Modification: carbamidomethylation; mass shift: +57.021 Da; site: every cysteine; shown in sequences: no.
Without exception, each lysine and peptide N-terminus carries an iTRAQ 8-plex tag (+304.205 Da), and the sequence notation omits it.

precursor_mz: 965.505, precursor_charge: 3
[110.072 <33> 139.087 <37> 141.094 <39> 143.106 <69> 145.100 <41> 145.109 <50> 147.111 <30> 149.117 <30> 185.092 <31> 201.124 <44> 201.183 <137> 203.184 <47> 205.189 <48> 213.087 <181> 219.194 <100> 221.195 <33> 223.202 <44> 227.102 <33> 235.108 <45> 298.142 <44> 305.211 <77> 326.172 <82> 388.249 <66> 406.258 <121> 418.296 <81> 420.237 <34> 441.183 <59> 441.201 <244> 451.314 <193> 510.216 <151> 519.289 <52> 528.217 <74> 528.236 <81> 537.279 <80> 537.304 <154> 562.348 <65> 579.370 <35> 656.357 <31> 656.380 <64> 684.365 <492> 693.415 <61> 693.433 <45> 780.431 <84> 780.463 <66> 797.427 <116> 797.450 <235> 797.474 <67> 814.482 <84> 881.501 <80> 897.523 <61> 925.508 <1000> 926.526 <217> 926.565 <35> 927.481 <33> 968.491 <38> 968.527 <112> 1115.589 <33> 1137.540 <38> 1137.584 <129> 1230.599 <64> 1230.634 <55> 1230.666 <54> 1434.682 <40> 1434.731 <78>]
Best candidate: TMFLQPDLDSLVDFSTSNQK
How sure: very strong, 99%
PTMs: only the fixed ones; Intensity explained: 55%; Cleavages seen: 14 of 19; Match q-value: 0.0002; Organism: Felis catus; Order not shown by the fragments: P6-D7, L8-V12
Peak annotations:
[110.072 <33>(n/a) 139.087 <37>(n/a) 141.094 <39>(n/a) 143.106 <69>(n/a) 145.100 <41>(n/a) 145.109 <50>(n/a) 147.111 <30>(n/a) 149.117 <30>(n/a) 185.092 <31>(int PD-CO) 201.124 <44>(int SL) 201.183 <137>(n/a) 203.184 <47>(n/a) 205.189 <48>(n/a) 213.087 <181>(int PD) 219.194 <100>(n/a) 221.195 <33>(n/a) 223.202 <44>(n/a) 227.102 <33>(n/a) 235.108 <45>(int FS) 298.142 <44>(n/a) 305.211 <77>(intact tag) 326.172 <82>(n/a) 388.249 <66>(n/a) 406.258 <121>(b1) 418.296 <81>(n/a) 420.237 <34>(n/a) 441.183 <59>(n/a) 441.201 <244>(n/a) 451.314 <193>(y1) 510.216 <151>(n/a) 519.289 <52>(b2-H2O) 528.217 <74>(n/a) 528.236 <81>(n/a) 537.279 <80>(n/a) 537.304 <154>(b2) 562.348 <65>(y2-NH3) 579.370 <35>(y2) 656.357 <31>(n/a) 656.380 <64>(a3) 684.365 <492>(b3) 693.415 <61>(y3) 693.433 <45>(n/a) 780.431 <84>(n/a) 780.463 <66>(y4) 797.427 <116>(n/a) 797.450 <235>(b4) 797.474 <67>(n/a) 814.482 <84>(n/a) 881.501 <80>(y5) 897.523 <61>(n/a) 925.508 <1000>(b5) 926.526 <217>(n/a) 926.565 <35>(n/a) 927.481 <33>(n/a) 968.491 <38>(n/a) 968.527 <112>(y6) 1115.589 <33>(y7) 1137.540 <38>(n/a) 1137.584 <129>(b7) 1230.599 <64>(n/a) 1230.634 <55>(y8) 1230.666 <54>(n/a) 1434.682 <40>(n/a) 1434.731 <78>(b10-H2O)]

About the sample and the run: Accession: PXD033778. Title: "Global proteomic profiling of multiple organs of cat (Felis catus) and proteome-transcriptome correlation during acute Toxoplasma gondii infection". Species: Felis catus. Conditions of this sample: time: 7 days post-infection. The sample was digested using trypsin. Acquisition was done on TripleTOF 5600.